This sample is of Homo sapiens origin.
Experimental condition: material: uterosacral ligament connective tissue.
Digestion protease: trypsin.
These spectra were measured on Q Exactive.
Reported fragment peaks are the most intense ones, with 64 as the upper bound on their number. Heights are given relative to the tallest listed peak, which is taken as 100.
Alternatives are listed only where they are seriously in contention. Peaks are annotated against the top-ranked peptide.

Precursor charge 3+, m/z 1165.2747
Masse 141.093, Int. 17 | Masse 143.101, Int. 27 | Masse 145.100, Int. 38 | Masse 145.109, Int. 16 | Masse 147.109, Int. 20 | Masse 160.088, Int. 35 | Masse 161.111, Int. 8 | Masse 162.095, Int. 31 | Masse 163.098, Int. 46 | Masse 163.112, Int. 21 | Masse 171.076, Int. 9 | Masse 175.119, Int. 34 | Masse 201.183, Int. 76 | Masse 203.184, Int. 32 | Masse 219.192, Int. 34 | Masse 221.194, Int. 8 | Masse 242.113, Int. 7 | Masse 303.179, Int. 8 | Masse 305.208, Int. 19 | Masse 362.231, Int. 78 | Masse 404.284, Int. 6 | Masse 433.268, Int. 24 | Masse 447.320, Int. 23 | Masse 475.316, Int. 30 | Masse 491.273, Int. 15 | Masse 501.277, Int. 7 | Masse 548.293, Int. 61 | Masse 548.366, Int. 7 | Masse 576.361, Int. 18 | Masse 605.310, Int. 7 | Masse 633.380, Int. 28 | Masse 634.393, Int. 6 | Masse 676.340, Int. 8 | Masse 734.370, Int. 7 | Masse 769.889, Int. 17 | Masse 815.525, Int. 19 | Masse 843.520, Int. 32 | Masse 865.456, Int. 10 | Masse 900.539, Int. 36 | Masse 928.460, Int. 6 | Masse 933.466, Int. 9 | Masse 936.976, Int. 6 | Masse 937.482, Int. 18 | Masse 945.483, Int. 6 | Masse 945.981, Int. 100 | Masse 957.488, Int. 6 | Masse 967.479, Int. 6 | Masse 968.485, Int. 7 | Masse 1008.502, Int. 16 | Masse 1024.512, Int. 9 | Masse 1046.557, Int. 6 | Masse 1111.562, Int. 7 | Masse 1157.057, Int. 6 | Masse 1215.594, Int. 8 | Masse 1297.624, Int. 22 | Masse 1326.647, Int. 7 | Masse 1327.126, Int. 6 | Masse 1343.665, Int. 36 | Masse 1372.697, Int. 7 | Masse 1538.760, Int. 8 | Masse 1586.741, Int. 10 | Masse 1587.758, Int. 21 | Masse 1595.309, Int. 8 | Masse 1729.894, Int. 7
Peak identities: 175.119 -> y1, 303.179 -> y3, 501.277 -> y5, 967.479 -> y11, 1024.512 -> y12, 1111.562 -> y13, 1297.624 -> y15, 1729.894 -> y16, 865.456 -> y16²⁺, 362.231 -> b1, 475.316 -> b2, 576.361 -> b3, 633.380 -> b4, 843.520 -> b6, 900.539 -> b7, 447.320 -> a2, 548.366 -> a3, 815.525 -> a6, 242.113 -> int. GAP[Oxidation], 305.208 -> whole tag, 968.485 -> y11+i
Possible identities:
#1 [iTRAQ8plex]-GLTGPIGP[Oxidation]P[Oxidation]GPAGAP[Oxidation]GDK[iTRAQ8plex]GESGPSGPAGPTGAR | very low
#2 [iTRAQ8plex]-GLTGPIGPP[Oxidation]GP[Oxidation]AGAP[Oxidation]GDK[iTRAQ8plex]GESGPSGPAGPTGAR | very low
Observed mass: 3492.802 Da